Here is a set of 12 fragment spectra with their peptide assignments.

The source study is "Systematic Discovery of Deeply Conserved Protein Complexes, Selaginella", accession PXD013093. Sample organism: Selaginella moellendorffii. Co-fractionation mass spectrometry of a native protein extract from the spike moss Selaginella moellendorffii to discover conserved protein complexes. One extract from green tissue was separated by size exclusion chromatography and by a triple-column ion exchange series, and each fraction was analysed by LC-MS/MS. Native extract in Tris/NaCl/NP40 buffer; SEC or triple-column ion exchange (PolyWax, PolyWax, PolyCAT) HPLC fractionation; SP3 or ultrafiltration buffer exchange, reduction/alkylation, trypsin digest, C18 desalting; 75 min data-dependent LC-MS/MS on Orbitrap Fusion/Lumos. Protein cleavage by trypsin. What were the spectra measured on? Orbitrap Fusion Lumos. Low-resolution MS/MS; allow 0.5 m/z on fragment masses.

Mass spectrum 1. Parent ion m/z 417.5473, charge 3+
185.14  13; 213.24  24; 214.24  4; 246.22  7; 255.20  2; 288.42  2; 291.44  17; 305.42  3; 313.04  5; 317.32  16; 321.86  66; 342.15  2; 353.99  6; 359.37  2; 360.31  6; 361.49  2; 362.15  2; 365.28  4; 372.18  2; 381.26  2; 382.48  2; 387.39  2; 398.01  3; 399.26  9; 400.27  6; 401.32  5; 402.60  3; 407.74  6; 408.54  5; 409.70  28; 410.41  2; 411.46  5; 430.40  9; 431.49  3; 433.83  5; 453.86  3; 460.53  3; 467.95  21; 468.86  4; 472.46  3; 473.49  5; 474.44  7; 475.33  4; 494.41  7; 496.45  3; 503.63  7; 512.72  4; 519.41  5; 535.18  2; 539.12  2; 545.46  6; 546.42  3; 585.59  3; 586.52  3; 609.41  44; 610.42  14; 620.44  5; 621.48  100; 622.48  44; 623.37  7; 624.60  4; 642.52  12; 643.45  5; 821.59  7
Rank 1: DGHWIPDLAAR
Est. probability: 99%
Ion assignments:
246.22: y2 +AR
317.32: y3 +A
430.40: y4 +L
545.46: y5 +D
642.52: y6 +P
321.86: y6 2+
609.41: b5
467.95: b8 2+ +PDL
431.49: y4 13C
610.42: b5 13C
643.45: y6 13C

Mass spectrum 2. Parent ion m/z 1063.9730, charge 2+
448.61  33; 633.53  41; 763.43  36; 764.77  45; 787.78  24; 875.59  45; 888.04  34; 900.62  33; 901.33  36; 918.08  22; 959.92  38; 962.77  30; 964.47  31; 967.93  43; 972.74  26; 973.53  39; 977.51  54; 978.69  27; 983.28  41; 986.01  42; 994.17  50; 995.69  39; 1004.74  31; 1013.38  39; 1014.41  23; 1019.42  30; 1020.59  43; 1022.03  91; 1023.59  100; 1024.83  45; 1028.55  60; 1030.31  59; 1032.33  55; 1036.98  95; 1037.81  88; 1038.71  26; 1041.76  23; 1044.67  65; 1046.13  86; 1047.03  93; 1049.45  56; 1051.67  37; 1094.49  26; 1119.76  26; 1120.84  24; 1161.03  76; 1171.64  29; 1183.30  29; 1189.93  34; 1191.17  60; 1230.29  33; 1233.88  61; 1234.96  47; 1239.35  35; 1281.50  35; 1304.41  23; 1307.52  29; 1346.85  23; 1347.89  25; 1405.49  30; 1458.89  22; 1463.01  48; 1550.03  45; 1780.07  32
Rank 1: SSSETSSDLDENLEGQVSSR
Est. probability: 90%
Ion assignments:
633.53: y6
875.59: y8 +LE
1346.85: y12
1020.59: y19 2+

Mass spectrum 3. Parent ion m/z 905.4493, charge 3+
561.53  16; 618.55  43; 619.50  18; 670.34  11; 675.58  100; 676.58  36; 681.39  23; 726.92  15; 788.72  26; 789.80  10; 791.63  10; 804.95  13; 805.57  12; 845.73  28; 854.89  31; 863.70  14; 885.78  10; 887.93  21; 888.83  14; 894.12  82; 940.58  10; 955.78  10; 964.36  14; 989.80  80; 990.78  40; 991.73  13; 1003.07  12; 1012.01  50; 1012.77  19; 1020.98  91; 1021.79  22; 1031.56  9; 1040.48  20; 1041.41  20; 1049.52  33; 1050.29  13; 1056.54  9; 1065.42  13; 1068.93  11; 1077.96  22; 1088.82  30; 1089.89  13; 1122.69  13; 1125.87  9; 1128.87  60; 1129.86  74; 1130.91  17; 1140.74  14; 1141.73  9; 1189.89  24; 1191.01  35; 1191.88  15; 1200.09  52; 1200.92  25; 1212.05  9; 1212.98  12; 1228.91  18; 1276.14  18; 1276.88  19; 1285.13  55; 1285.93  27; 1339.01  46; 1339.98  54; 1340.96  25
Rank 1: ENTLKPSDYDGGTFTVSNLGGPFGIK
Est. probability: 90%
Ion assignments:
561.53: y5
618.55: y6 +G
675.58: y7 +G
788.72: y8 +L
989.80: y10 +SN
1088.82: y11 +V
1189.89: y12 +T
1065.42: y21 2+
863.70: b16 2+
1020.98: b19 2+ +SNL
1077.96: b21 2+ +GG
964.36: b18 2+ or y19-H2O 2+
619.50: y6 13C
676.58: y7 13C
789.80: y8 13C
990.78: y10 13C
1089.89: y11 13C

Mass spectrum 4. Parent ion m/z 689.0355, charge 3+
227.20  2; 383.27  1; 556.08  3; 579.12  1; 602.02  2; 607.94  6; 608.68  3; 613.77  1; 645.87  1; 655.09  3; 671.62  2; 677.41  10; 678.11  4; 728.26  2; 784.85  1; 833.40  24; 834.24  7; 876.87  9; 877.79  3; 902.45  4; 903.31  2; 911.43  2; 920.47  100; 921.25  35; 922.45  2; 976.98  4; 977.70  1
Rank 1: LLSSPLTMASWGDVVHVPR
Est. probability: 90%
Ion assignments:
677.41: y12 2+
833.40: y15 2+ +PLT
876.87: y16 2+ +S
976.98: y18 2+ +LS
227.20: b2 +LL

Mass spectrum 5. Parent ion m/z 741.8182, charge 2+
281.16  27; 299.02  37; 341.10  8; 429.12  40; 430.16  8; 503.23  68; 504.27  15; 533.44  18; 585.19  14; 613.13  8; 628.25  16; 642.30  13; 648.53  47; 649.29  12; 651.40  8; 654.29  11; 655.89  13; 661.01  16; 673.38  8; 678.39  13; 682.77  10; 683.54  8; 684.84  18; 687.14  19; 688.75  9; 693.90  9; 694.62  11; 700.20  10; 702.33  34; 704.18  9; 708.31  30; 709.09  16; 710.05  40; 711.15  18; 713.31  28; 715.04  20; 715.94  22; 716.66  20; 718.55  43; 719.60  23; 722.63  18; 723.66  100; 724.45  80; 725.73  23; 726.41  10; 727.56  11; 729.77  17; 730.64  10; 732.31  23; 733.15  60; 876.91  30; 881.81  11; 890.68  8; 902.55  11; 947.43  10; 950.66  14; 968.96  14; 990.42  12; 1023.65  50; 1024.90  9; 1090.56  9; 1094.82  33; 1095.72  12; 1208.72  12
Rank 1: DGSEAM[Oxidation]EVDSAVEK
Est. probability: 90%
Ion assignments:
533.44: y5
648.53: y6 +D
1023.65: y9 +M[Oxidation]EV
1094.82: y10 +A
1090.56: b11-H2O
733.15: p-H2O 2+
1095.72: y10 13C

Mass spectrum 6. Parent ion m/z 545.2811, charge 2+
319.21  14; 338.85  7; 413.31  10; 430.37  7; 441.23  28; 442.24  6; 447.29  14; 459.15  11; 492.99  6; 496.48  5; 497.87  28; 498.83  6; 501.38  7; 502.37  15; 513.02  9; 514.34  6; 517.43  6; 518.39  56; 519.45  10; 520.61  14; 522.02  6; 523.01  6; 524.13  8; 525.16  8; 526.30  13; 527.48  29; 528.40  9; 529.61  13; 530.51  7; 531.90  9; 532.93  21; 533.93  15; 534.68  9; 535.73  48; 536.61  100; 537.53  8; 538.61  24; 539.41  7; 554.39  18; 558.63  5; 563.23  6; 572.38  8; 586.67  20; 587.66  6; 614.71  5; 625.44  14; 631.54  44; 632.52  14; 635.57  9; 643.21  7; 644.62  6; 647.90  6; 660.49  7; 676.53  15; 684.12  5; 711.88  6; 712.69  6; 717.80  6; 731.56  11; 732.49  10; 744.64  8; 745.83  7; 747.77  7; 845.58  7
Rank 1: ESEIIAQSGR
Est. probability: 99%
Ion assignments:
319.21: y3 +SGR
447.29: y4 +Q
518.39: y5 +A
631.54: y6 +I
744.64: y7 +I
459.15: b4
572.38: b5 +I
501.38: y5-NH3
441.23: b4-H2O
554.39: b5-H2O
625.44: b6-H2O
536.61: p-H2O 2+
442.24: b4-H2O 13C
519.45: y5 13C
632.52: y6 13C

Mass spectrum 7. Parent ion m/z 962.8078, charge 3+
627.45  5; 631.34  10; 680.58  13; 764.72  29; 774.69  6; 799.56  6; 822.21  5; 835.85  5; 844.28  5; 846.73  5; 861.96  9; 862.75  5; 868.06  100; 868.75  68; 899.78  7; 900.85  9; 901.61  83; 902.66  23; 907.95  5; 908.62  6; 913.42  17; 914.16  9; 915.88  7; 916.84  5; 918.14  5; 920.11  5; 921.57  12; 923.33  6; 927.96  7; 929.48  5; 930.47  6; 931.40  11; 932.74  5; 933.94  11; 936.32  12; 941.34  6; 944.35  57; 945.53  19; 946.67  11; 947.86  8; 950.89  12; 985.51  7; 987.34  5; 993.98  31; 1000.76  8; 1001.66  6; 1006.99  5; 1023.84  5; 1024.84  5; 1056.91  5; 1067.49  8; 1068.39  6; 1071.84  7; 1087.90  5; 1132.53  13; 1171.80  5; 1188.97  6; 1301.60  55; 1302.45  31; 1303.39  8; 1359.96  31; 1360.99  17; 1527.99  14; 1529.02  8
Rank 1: EVQEPQHVLEAVPETEAVPDAAEEAAK
Est. probability: 90%
Ion assignments:
901.61: y9
1000.76: y10 +V
1071.84: y11 +A
1301.60: y13 +TE
1527.99: y15 +PE
764.72: y15 2+
914.16: y18 2+ +EAV
1359.96: b12
680.58: b12 2+
908.62: b16 2+
944.35: b17 2+ +A
993.98: b18 2+ +V
1171.80: b10-H2O
902.66: y9 13C
1302.45: y13 13C
1360.99: b12 13C
1529.02: y15 13C

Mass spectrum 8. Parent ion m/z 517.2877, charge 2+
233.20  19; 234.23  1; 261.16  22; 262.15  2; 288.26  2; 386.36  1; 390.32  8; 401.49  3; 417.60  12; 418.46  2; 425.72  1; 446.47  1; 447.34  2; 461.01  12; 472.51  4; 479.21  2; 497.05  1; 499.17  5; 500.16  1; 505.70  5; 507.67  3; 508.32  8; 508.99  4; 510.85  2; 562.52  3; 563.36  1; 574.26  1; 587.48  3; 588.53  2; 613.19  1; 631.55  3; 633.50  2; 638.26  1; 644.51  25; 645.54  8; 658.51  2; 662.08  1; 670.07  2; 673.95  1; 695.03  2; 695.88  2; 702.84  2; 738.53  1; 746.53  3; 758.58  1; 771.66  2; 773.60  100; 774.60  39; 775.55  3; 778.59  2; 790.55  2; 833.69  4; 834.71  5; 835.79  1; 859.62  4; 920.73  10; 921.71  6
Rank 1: IFEGDALLR
Est. probability: 99%
Ion assignments:
401.49: y3 +LLR
472.51: y4 +A
587.48: y5 +D
644.51: y6 +G
773.60: y7 +E
920.73: y8 +F
461.01: y8 2+
261.16: b2 +IF
390.32: b3 +E
562.52: b5 +GD
746.53: b7 +AL
859.62: b8 +L
233.20: a2
563.36: b5 13C
645.54: y6 13C
774.60: y7 13C
921.71: y8 13C

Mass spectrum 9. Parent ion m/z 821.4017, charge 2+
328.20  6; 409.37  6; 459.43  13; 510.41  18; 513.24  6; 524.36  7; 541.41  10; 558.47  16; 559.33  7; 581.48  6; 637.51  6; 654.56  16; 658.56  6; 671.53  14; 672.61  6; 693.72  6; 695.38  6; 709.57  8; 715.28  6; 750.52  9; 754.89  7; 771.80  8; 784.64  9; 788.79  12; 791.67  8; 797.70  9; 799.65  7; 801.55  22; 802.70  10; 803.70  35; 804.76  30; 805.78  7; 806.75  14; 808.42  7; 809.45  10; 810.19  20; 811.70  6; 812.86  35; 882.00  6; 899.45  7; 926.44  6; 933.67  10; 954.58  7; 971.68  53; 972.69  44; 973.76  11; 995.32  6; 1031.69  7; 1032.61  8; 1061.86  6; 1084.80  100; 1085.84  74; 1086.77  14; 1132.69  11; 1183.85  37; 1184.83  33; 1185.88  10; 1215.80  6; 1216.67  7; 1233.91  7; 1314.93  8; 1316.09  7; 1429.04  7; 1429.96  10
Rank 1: VNNMVLFDQATFDK
Est. probability: 99%
Ion assignments:
409.37: y3 +FDK
510.41: y4 +T
581.48: y5 +A
709.57: y6 +Q
971.68: y8 +FD
1084.80: y9 +L
1183.85: y10 +V
1314.93: y11 +M
715.28: y12 2+ +N
459.43: b4
558.47: b5 +V
671.53: b6 +L
933.67: b8 +FD
1132.69: b10 +QA
1233.91: b11 +T
954.58: y8-NH3
541.41: b5-NH3
654.56: b6-NH3
801.55: b7-NH3
1215.80: b11-H2O
1216.67: b11-NH3
812.86: p-H2O 2+
559.33: b5 13C
672.61: b6 13C
802.70: b7-NH3 13C
1085.84: y9 13C
1184.83: y10 13C
1316.09: y11 13C

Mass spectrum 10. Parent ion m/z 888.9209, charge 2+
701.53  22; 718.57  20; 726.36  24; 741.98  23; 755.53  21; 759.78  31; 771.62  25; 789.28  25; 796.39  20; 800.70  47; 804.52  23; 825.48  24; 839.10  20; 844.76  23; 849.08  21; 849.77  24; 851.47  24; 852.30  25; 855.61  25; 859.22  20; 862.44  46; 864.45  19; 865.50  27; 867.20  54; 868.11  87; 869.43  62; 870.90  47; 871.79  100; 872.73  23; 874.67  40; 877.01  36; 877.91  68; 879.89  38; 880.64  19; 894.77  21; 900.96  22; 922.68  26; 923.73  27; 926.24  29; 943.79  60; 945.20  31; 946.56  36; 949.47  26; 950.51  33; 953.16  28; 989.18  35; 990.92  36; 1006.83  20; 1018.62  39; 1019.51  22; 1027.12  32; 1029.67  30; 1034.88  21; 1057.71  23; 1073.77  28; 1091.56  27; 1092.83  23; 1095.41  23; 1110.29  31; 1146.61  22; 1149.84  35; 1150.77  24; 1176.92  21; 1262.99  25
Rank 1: SIQDALMYEEQFFR
Est. probability: 90%
Ion assignments:
855.61: y6
1018.62: y7 +Y
1149.84: y8 +M
1262.99: y9 +L
789.28: y12 2+ +QDA
759.78: b7
922.68: b8 +Y
879.89: p-H2O 2+
1019.51: y7 13C
1150.77: y8 13C

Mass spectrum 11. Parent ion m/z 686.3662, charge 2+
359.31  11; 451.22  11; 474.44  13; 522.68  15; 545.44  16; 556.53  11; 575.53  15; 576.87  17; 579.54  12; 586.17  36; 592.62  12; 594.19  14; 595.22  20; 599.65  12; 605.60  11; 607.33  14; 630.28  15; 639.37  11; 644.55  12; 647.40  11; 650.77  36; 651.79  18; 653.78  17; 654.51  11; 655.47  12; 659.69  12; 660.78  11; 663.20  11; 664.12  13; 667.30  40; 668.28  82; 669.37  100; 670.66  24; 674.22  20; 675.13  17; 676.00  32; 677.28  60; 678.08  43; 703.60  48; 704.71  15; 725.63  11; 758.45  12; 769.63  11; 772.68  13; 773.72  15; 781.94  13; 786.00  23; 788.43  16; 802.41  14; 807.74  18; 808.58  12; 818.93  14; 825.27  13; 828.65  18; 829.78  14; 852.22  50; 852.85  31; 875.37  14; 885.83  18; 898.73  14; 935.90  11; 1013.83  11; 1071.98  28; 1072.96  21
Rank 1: NSVGELQVADAIR
Est. probability: 99%
Ion assignments:
359.31: y3 +AIR
474.44: y4 +D
545.44: y5 +A
644.55: y6 +V
772.68: y7 +Q
885.83: y8 +L
1071.98: y10 +GE
586.17: y11 2+ +V
898.73: b9
1013.83: b10 +D
677.28: p-H2O 2+
1072.96: y10 13C

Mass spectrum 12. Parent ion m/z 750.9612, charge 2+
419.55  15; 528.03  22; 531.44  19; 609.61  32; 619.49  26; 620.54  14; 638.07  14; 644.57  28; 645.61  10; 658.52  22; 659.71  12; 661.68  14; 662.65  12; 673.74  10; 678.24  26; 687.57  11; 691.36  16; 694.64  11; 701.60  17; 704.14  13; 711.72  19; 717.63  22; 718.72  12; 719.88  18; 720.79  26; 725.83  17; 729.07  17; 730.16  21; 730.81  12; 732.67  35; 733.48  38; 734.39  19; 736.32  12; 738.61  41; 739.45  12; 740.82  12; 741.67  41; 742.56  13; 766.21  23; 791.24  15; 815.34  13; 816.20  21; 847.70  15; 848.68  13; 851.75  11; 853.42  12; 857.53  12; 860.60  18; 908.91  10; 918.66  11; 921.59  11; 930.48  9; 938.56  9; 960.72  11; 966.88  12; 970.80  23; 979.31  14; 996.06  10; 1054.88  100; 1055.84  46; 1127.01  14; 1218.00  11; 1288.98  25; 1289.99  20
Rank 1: IVAYPLSLLGVSIR
Est. probability: 99%
Ion assignments:
531.44: y5
644.57: y6 +L
1054.88: y10
528.03: y10 2+
1218.00: y11 +Y
609.61: y11 2+
1288.98: y12 +A
694.64: y13 2+ +V
857.53: b8
970.80: b9 +L
1127.01: b11 +GV
741.67: p-H2O 2+
645.61: y6 13C
1055.84: y10 13C
1289.99: y12 13C